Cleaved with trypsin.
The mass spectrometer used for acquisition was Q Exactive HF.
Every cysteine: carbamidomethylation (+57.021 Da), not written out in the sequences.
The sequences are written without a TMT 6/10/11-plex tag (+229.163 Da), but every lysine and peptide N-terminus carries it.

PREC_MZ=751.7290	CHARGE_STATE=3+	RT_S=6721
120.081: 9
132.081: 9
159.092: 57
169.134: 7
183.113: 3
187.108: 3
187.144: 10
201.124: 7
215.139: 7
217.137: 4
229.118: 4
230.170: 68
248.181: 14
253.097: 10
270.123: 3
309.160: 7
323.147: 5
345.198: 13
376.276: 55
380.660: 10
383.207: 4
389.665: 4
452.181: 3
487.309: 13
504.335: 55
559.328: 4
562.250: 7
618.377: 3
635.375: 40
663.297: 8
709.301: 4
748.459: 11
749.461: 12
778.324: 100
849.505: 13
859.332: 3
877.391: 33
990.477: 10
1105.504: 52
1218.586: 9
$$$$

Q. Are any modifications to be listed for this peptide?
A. No, nothing to report.

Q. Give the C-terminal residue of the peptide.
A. Lysine, written K.

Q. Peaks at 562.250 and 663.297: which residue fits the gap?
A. The spacing of 101.047 matches threonine (T), whose residue mass is 101.048.

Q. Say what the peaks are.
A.
| m/z | ion |
|---|---|
| 376.276 | y1 +K |
| 504.335 | y2 +Q |
| 635.375 | y3 +M |
| 748.459 | y4 +L |
| 849.505 | y5 +T |
| 345.198 | b1 +D |
| 562.250 | b3 +CG |
| 663.297 | b4 +T |
| 778.324 | b5 +D |
| 877.391 | b6 +V |
| 990.477 | b7 +L |
| 1105.504 | b8 +D |
| 1218.586 | b9 +L |
| 487.309 | y2-NH3 |
| 187.144 | internal TL-CO |
| 201.124 | internal LD-CO |
| 215.139 | internal TL |
| 229.118 | internal LD |
| 159.092 | immonium W |
| 230.170 | tag ion |

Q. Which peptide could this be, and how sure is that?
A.
1. DCGTDVLDLWTLMQK	0.99

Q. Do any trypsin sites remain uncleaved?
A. Missed cleavages: none.

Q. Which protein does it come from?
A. Isoamyl acetate-hydrolyzing esterase 1 homolog (Iah1, Q9DB29), residues 172 to 186.

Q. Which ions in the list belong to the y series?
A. y1, y2, y3, y4 and y5.

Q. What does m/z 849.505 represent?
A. The ion at m/z 849.505 is y5, corresponding to the last 5 residues (TLMQK), charge 1+.